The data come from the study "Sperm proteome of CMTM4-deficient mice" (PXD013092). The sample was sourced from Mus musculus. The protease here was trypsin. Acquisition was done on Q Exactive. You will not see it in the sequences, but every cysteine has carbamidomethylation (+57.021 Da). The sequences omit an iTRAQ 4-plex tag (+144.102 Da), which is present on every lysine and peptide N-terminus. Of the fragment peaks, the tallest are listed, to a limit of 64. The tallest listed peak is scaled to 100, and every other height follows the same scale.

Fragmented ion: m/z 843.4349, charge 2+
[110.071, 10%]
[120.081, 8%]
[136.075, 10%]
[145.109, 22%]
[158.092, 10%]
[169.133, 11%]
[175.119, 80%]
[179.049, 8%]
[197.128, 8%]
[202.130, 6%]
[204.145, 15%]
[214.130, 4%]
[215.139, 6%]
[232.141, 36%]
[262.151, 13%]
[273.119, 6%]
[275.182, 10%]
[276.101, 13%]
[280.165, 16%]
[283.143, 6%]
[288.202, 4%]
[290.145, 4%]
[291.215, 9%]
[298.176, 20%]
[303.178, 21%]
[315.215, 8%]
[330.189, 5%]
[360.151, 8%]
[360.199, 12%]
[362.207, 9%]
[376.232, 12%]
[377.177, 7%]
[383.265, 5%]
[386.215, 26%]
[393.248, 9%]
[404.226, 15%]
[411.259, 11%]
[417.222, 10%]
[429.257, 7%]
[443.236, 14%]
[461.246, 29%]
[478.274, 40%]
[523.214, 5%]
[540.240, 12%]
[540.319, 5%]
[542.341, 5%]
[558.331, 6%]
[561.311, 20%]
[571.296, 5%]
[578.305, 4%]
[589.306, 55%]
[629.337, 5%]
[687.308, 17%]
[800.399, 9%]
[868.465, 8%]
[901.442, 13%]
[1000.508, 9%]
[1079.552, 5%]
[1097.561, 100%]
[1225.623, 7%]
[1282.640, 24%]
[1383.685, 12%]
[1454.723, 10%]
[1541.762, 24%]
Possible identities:
  SATGQPVTIFYSDR | confident
Elemental formula: C72[13C]3H116N19[15N]O24
Error: +0.6 ppm
Share of listed intensity explained: 77%
Protein: Hyaluronidase-5 (Hyal5, Q812F3)
Neutral mass: 1684.855 Da
Peak assignments:
120.08: imm. F
136.08: imm. Y
145.11: cleaved tag
158.09: y1-NH3
169.13: internal-PV-CO
175.12: y1
197.13: internal-PV
204.15: a1
215.14: internal-TI
232.14: b1
273.12: y2-NH3
275.18: a2
280.17: internal-PVT-H2O
290.15: y2
298.18: internal-PVT
303.18: b2
360.15: y3-NH3
362.21: internal-TIF
376.23: a3
377.18: y3
386.22: b3-H2O
404.23: b3
411.26: internal-PVTI
443.24: b4-H2O
461.25: b4
523.21: y4-NH3
540.24: y4
558.33: internal-PVTIF
561.31: a5
571.30: b5-H2O
589.31: b5
687.31: y5
800.40: y6
868.47: b8-H2O
901.44: y7
1000.51: y8
1079.55: y9-H2O
1097.56: y9
1225.62: y10
1282.64: y11
1383.69: y12
1454.72: y13